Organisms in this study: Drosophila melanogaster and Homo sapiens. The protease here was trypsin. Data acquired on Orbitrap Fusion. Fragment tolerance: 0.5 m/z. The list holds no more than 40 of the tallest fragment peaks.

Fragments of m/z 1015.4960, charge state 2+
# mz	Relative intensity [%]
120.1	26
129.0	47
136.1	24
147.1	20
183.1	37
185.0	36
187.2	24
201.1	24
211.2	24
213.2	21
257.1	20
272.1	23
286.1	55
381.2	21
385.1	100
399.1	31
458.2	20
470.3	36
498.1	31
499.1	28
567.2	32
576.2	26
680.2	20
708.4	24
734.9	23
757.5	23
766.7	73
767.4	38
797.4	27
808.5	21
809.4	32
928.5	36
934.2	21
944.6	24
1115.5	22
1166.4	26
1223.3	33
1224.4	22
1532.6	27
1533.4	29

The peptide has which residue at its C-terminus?
It is arginine (R).

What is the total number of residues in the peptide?
Length: 19 residues.

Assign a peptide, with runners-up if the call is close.
VIDGLPLVGTMQDDEQSGR
Estimated probability: 0.99

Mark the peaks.
y5 (576.2) | y8 +QDD (934.2) | y10 +TM (1166.4) | y11 +G (1223.3) | y14 +PLV (1532.6) | y14++ (766.7) | b2 +VI (213.2) | b4 +DG (385.1) | b5 +L (498.1) | b7 +PL (708.4) | a2 (185.0) | a5 (470.3) | y11 isotope (1224.4)

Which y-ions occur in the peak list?
y5, y8, y10, y11 and y14.

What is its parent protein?
CG7359 (CG7359, A0A3Q7YTS9, Drosophila melanogaster), residues 10 to 28.

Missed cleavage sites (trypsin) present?
There are none.